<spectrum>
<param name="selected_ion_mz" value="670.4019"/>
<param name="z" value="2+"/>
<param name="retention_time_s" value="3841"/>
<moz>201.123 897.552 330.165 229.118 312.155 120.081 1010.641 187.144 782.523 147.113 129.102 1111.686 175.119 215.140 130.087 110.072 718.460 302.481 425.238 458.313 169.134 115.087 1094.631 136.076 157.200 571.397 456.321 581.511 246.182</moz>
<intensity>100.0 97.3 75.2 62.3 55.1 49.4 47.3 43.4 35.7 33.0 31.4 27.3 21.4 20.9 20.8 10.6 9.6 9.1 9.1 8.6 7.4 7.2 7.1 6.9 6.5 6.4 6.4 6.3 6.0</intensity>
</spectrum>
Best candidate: DLTIDIGRPLVK, probability 99%
Modified residues: none; Molecular formula: C60H106N16O18; Calculated mass: 1338.7871 Da; Share of listed intensity explained: 82%; Precursor neutral mass: 1338.789 Da; Order not fixed by the main ion series: D1-L2, I6-R8, P9-L10
Peak assignments: 201.12 -> a2 | 897.55 -> y8 | 330.17 -> b3 | 229.12 -> b2 | 312.16 -> b3-H2O | 1010.64 -> y9 | 187.14 -> int LT-CO | 782.52 -> y7 | 147.11 -> y1 | 129.10 -> y1-H2O | 1111.69 -> y10 | 215.14 -> int LT | 130.09 -> y1-NH3 | 425.24 -> b4-H2O | 1094.63 -> b10 | 456.32 -> y4 | 246.18 -> y2

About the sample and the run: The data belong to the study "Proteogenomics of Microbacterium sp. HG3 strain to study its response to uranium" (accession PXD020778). Organism: Microbacterium sp. Sample details: strain: HG3. Digestion: trypsin. These spectra were measured on Q Exactive HF.